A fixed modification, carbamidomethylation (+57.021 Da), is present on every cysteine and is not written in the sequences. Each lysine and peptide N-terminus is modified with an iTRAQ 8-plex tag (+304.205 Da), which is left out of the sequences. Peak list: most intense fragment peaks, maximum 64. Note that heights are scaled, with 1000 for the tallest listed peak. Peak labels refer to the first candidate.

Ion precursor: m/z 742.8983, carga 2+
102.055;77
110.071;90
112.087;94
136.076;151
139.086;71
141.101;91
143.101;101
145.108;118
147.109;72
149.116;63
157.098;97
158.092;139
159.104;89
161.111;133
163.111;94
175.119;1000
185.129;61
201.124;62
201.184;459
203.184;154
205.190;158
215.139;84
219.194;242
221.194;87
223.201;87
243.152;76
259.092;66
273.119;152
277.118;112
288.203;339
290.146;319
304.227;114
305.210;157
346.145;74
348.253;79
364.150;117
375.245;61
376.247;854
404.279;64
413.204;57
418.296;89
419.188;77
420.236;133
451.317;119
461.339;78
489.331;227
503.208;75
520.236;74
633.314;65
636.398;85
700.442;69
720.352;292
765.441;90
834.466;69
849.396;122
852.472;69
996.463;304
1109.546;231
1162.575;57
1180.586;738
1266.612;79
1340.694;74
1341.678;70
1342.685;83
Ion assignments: 102.06 = Imm-E, 112.09 = Imm-R-NH3, 158.09 = y1-NH3, 175.12 = y1, 201.12 = internal-SL, 215.14 = internal-LT, 273.12 = y2-NH3, 277.12 = internal-FE, 290.15 = y2, 305.21 = whole tag, 348.25 = a1, 364.15 = internal-FES, 376.25 = b1, 419.19 = y3, 461.34 = a2, 489.33 = b2, 503.21 = y4-NH3, 520.24 = y4, 633.31 = y5, 636.40 = b3, 720.35 = y6, 765.44 = b4, 834.47 = b5-H2O, 849.40 = y7, 852.47 = b5, 996.46 = y8, 1109.55 = y9
Sequences that fit:
1. AIFESLTEN[+0.9840]R (99%)
Mods: deamidation on N9
Formula: C58[13C]7H105N16[15N]O22
Calculated mass: 1483.7825 Da
Mass error: -0.3 ppm
Share of listed intensity explained: 52%
Cleavages seen: 9 of 9
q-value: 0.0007
Protein: Isocitrate dehydrogenase (NADP(+)) (PHATRDRAFT_45017, B7FVA8)
Residues the ladder does not order: none

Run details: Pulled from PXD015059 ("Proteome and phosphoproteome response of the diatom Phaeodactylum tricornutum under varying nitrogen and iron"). Sample source (organism): Phaeodactylum tricornutum. Conditions of this sample: material: cells. Digestion: trypsin. Tandem mass spectra were obtained on LTQ Orbitrap Velos.